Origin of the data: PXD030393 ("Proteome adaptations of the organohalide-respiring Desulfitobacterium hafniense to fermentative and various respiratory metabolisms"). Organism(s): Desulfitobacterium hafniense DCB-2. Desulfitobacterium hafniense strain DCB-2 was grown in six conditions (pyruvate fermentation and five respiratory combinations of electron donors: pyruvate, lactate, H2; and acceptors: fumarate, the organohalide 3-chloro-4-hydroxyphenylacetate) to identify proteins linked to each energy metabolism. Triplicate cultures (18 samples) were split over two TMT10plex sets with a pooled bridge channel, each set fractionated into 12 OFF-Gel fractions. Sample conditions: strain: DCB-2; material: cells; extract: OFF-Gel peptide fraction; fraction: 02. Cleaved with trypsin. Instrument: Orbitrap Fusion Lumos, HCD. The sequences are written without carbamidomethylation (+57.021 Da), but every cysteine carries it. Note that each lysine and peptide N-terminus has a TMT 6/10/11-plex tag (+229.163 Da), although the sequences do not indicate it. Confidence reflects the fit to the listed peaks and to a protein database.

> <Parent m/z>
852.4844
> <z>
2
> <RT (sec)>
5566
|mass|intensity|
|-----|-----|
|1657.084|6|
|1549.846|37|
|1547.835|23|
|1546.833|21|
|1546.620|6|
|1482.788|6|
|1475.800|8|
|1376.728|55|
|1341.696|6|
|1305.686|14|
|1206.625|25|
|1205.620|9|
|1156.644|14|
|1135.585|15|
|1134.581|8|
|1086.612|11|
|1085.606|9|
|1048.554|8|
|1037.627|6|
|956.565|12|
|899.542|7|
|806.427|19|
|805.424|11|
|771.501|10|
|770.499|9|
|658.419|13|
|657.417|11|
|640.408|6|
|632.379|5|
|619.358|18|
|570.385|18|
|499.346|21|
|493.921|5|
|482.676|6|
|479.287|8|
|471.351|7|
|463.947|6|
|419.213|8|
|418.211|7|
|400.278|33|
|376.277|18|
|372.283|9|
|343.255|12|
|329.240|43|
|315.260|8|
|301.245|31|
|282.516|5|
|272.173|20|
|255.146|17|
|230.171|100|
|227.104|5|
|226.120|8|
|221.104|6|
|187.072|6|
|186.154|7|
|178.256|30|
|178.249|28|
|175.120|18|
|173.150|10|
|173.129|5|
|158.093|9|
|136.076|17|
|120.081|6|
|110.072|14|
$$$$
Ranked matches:
  VAVASLEGEAIYPR (confidence 99%)
Elemental formula: C74[13C]4H127N18[15N]O23
Monoisotopic mass: 1702.9457 Da
Precursor mass error: +5.0 ppm
Cleavages seen: 12 of 13
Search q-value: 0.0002
Measured neutral mass: 1702.954 Da
Peak assignments: 175.120 y1, 272.173 y2, 619.358 y5, 805.424 y7, 1134.581 y10, 1205.620 y11, 329.240 b1, 400.278 b2, 499.346 b3, 570.385 b4, 657.417 b5, 770.499 b6, 899.542 b7, 956.565 b8, 1085.606 b9, 1156.644 b10, 158.093 y1-NH3, 255.146 y2-NH3, 418.211 y3-NH3, 301.245 a1, 372.283 a2, 471.351 a3, 136.076 imm. Y, 230.171 tag ion, 1086.612 b9+i